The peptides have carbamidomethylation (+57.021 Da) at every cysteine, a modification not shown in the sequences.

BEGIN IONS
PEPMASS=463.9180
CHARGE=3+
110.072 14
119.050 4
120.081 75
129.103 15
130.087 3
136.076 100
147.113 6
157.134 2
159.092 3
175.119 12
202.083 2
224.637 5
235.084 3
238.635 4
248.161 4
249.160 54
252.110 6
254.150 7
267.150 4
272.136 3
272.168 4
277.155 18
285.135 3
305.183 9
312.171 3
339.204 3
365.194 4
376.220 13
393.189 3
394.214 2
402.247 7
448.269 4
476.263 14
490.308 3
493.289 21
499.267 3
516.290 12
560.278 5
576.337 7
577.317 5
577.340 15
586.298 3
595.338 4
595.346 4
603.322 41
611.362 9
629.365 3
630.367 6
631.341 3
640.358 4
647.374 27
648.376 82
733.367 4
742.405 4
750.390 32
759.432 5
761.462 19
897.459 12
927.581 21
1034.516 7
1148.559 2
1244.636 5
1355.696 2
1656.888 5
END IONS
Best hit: KLNHFFSNLNR (confidence 0.99)
Elemental formula: C63H96N20O16
Theoretical neutral mass: 1388.7313 Da
Precursor mass error: +0.6 ppm
Intensity explained: 36%
Bonds covered: 8 of 10
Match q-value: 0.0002
Protein's organism: Trypanosoma brucei
Neutral mass: 1388.732 Da
Residues the ladder does not order: K1-L2, L9-N10
Assignments:
175.119: y1
402.247: y3
516.290: y4
603.322: y5
750.390: y6
897.459: y7
1034.516: y8
1148.559: y9
493.289: b4
640.358: b5
394.214: b6(2+)
272.136: y2-NH3
499.267: y4-NH3
586.298: y5-NH3
733.367: y6-NH3
339.204: b3-NH3
476.263: b4-NH3
238.635: b4-NH3(2+)
312.171: b5-NH3(2+)
365.194: internal-LNH
110.072: imm. H
120.081: imm. F

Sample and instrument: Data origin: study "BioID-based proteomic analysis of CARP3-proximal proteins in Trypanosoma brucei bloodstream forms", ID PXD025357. This sample is of Trypanosoma brucei origin. The sample: material: cells; time: bloodstream form. The sample was digested using trypsin. Note that the instrument was Q Exactive. Fragment peaks have been charge-reduced to 1+ wherever their charge could be determined.